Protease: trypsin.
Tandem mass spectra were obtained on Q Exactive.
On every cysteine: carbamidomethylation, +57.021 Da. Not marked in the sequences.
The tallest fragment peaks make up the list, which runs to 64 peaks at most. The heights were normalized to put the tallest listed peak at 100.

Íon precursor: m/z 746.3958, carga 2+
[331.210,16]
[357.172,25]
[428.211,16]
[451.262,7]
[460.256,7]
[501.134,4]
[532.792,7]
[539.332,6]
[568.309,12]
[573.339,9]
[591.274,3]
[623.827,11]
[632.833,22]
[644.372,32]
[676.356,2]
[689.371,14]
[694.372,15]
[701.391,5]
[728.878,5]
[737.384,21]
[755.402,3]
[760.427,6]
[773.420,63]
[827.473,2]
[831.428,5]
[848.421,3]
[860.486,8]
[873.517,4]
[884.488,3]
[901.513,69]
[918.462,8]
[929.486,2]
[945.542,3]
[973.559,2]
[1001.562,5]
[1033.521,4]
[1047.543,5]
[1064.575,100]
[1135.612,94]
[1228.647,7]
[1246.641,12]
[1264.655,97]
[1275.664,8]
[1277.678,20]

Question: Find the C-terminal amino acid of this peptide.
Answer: Arginine (R)

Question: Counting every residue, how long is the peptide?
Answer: 13 residues in total.

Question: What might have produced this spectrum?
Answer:
- NLEAYKEALEGVR [0.99]

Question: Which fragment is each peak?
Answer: y3 = 331.210 | b3 = 357.172 | b4 = 428.211 | y8++ = 451.262 | y4 = 460.256 | y9++ = 532.792 | y10++ = 568.309 | y5 = 573.339 | b5 = 591.274 | y11-H2O++ = 623.827 | y11++ = 632.833 | y6 = 644.372 | y12++ = 689.371 | precursor-H2O++ = 737.384 | y7-H2O = 755.402 | y7 = 773.420 | b7 = 848.421 | y8-NH3 = 884.488 | y8 = 901.513 | y9-NH3 = 1047.543 | y9 = 1064.575 | y10 = 1135.612 | y11-H2O = 1246.641 | y11 = 1264.655

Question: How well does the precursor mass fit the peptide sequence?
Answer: Calculated m/z: 746.3937; error: +2.8 ppm.